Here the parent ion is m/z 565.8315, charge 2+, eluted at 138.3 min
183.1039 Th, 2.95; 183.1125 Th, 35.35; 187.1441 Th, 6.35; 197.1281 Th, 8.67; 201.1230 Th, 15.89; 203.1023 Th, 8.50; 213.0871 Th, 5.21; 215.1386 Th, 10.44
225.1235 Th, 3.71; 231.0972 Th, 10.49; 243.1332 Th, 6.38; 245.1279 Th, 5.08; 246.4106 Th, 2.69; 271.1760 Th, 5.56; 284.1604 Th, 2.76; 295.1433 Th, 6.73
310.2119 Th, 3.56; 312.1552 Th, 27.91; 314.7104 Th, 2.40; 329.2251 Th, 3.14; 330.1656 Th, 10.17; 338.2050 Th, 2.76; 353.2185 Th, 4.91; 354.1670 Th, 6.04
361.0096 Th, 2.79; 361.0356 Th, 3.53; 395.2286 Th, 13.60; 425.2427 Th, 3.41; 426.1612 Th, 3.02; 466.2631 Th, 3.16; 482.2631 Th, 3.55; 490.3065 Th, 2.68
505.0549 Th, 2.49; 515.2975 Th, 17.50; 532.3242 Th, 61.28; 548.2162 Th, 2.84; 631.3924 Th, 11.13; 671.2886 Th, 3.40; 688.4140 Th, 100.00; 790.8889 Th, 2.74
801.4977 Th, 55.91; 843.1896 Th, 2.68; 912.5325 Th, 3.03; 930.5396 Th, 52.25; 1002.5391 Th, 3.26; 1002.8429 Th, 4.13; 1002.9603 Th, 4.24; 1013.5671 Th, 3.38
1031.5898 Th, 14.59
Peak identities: 688.41 is y_6 | 532.32 is y_4 | 801.50 is y_7 | 930.54 is y_8 | 183.11 is b_2-H2O | 312.16 is b_3-H2O | 515.30 is y_4-NH3 | 201.12 is b_2 | 1031.59 is y_9 | 631.39 is y_5 | 231.10 is int TE | 215.14 is int EI-CO | 330.17 is b_3 | 197.13 is int VP | 203.10 is int TE-CO | 243.13 is int EI | 271.18 is y_2-NH3 | 213.09 is int TE-H2O | 245.13 is int PF | 225.12 is int EI-H2O | 482.26 is b_5-H2O | 425.24 is b_4-H2O | 912.53 is y_8-H2O
First choice: VTEIGVPFLR (prob. 99%)
Formula: C53H87N13O14 | Monoisotopic mass: 1129.6495 Da | Bonds covered: 6 of 9 | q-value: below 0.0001 | Species: Chlorobaculum tepidum | Order not fixed by the main ion series: P7-R10

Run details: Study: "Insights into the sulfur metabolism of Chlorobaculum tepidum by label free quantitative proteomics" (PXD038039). The sample under study is from Chlorobaculum tepidum TLS. Recorded for this sample: material: whole cell lysate; time: 40 hours post incubation. Digested with trypsin. Fragmented using HCD.